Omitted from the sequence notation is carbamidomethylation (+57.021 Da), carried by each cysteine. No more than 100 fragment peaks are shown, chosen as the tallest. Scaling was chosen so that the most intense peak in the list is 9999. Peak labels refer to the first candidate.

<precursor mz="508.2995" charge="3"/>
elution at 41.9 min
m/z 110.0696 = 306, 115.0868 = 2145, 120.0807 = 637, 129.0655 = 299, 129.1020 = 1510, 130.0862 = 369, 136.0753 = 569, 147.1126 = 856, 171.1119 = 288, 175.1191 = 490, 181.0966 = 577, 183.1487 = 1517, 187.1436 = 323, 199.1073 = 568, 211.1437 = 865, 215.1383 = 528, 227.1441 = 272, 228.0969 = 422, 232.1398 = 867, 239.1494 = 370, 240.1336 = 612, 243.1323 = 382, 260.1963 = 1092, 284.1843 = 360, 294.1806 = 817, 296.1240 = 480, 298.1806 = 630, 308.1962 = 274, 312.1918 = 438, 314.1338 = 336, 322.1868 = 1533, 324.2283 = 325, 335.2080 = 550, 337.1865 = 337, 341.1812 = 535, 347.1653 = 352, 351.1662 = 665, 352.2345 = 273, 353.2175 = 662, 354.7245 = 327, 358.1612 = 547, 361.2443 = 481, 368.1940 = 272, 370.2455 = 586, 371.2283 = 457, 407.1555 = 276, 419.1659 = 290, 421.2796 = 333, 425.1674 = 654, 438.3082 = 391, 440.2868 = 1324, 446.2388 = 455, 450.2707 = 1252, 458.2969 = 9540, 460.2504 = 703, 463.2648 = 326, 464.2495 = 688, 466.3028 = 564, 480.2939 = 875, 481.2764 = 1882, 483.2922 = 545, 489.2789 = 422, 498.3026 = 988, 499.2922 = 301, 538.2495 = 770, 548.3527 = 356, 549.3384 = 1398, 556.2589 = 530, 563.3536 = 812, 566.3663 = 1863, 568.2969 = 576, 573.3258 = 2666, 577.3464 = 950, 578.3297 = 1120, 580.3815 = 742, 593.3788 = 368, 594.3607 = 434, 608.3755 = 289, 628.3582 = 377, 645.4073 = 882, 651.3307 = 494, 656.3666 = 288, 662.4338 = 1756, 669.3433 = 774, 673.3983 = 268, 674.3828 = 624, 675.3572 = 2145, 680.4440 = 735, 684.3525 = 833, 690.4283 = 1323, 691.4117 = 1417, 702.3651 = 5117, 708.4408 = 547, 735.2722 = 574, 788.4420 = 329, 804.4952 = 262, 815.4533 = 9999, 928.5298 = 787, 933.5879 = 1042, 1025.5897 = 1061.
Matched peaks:
* 147.1126 = y(1)
* 260.1963 = y(2)
* 361.2443 = y(3)
* 458.2969 = y(4)
* 573.3258 = y(5)
* 702.3651 = y(6)
* 815.4533 = y(7)
* 928.5298 = y(8)
* 1025.5897 = y(9)
* 370.2455 = b(3)
* 498.3026 = b(4)
* 298.1806 = b(5)^2
* 708.4408 = b(6)
* 354.7245 = b(6)^2
* 129.1020 = y(1)-H2O
* 130.0862 = y(1)-NH3
* 440.2868 = y(4)-H2O
* 684.3525 = y(6)-H2O
* 239.1494 = b(2)-H2O
* 240.1336 = b(2)-NH3
* 120.0807 = b(2)-H2O^2
* 352.2345 = b(3)-H2O
* 353.2175 = b(3)-NH3
* 480.2939 = b(4)-H2O
* 481.2764 = b(4)-NH3
* 577.3464 = b(5)-H2O
* 578.3297 = b(5)-NH3
* 690.4283 = b(6)-H2O
* 691.4117 = b(6)-NH3
* 804.4952 = b(7)-NH3
* 680.4440 = a(6)
* 171.1119 = int(PT-CO)
* 181.0966 = int(PT-H2O)
* 183.1487 = int(PL-CO)
* 187.1436 = int(TI-CO)
* 199.1073 = int(PT)
* 211.1437 = int(PL)
* 215.1383 = int(TI)
* 243.1323 = int(LE)
* 294.1806 = int(PTI-H2O)
* 296.1240 = int(DPT-H2O)
* 312.1918 = int(PTI)
* 314.1338 = int(DPT)
* 324.2283 = int(PLL)
* 358.1612 = int(LED)
* 568.2969 = int(PLLED)
Proposed peptide: QKLQPLLEDPTIK
Estimated probability: 99%
Elemental formula: C69H119N17O21; Calculated mass: 1521.8766 Da; Error: +0.0 ppm; Organism: Sordaria macrospora; Neutral mass: 1521.877 Da; Order not shown by the fragments: Q1-L3

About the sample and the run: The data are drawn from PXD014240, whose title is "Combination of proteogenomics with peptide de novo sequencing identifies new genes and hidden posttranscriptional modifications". The sample was sourced from Sordaria macrospora. Recorded for this sample: strain: R19027 (wild type); genotype: wild type; genome: PRJNA391581; material: mycelium; time: 7 days; medium: BMM liquid medium; method: trypsin digestion, pH 8. Peptides were generated by digestion with trypsin.